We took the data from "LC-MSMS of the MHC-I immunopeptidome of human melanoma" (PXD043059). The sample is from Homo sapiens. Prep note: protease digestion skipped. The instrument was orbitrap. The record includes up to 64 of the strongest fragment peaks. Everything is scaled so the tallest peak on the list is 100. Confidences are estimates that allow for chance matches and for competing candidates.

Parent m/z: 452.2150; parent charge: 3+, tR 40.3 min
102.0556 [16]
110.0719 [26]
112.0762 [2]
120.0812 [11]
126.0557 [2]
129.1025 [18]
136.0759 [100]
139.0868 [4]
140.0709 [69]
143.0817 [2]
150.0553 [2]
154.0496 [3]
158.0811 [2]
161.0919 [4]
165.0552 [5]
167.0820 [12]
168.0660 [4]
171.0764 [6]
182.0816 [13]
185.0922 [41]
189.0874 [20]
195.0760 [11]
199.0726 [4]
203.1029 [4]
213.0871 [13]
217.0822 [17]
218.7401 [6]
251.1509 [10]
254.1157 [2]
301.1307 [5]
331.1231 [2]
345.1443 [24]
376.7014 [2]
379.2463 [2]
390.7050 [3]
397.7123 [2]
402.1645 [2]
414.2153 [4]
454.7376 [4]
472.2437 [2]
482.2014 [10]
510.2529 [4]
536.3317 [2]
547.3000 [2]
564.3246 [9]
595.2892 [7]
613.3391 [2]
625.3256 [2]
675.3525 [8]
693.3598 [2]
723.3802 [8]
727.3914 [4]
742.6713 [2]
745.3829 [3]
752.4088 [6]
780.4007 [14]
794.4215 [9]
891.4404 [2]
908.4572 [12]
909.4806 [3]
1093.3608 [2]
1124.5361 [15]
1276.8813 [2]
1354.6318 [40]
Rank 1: ETSENAKLHYY (high)
Modified residues: none; Molecular formula: C60H87N15O21; Monoisotopic mass: 1353.6201 Da; Cleavages seen: 8 of 10; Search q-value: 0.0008; Taxon: Homo sapiens
Labelled peaks: 102.0556 a1; 110.0719 immonium H; 136.0759 immonium Y; 161.0919 internal TS-CO; 171.0764 internal TS-H2O; 182.0816 y1; 189.0874 internal TS; 199.0726 internal SE-H2O; 203.1029 a2; 213.0871 b2-H2O; 217.0822 internal SE; 251.1509 internal LH; 301.1307 internal HY; 331.1231 internal SEN; 345.1443 y2; 379.2463 internal KLH; 397.7123 y6(2+); 402.1645 internal SENA; 414.2153 internal LHY; 454.7376 y7(2+); 482.2014 y3; 510.2529 y8-H2O(2+); 595.2892 y4; 723.3802 y5; 794.4215 y6; 891.4404 y7-NH3; 908.4572 y7; 1124.5361 y9; 1354.6318 parent